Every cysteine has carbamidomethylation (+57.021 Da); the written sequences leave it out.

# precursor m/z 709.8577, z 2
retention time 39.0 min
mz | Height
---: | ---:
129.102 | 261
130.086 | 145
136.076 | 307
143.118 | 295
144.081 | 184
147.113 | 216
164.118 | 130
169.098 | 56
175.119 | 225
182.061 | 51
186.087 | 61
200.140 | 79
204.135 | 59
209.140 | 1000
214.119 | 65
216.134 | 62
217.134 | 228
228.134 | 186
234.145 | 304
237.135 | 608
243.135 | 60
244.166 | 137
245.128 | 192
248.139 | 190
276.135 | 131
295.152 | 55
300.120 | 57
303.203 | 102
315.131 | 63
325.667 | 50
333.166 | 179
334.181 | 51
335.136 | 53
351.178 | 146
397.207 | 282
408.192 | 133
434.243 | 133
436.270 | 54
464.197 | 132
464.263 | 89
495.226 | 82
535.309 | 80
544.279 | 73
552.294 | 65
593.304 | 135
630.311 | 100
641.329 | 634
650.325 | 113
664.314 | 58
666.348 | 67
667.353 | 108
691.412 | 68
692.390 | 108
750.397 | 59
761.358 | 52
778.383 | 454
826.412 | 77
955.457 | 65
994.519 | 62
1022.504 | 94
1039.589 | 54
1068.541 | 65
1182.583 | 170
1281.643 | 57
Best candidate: HVNLEGQPFYSK (99%)
Modifications: none | Chemical formula: C65H95N17O19 | Calculated mass: 1417.6990 Da | Mass error: +1.3 ppm | Protein match: LIM domain-binding protein 3 (LDB3, O75112) | Location: 701-712 | Species: Homo sapiens | Neutral mass: 1417.701 Da
Ion assignments: 129.102 is y1-H2O+; 130.086 is y1-NH3+; 136.076 is imm(Y); 147.113 is y1+; 186.087 is GQ internal; 200.140 is NL-CO internal; 209.140 is a2+; 214.119 is VN internal; 216.134 is y2-H2O+; 217.134 is PF-CO internal; 228.134 is NL internal; 234.145 is y2+; 237.135 is b2+; 243.135 is LE internal; 245.128 is PF internal; 315.131 is EGQ internal; 325.667 is b6++; 333.166 is b3-H2O+; 351.178 is b3+; 397.207 is y3+; 408.192 is PFY internal; 436.270 is a4+; 464.263 is b4+; 495.226 is PFYS internal; 544.279 is y4+; 593.304 is b5+; 641.329 is y5+; 650.325 is b6+; 761.358 is b7-NH3+; 778.383 is b7+; 826.412 is y7+; 955.457 is y8+; 1022.504 is b9+; 1068.541 is y9+; 1182.583 is y10+; 1281.643 is y11+

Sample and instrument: This sample is of Homo sapiens origin. Conditions of this sample: clinical group: histologically normal; time: adult; material: heart; extract: basic reversed-phase peptide fractionation; method: basic reversed-phase fractionation, LTQ Orbitrap Elite; fraction: 06. Spectra were acquired by HCD fragmentation.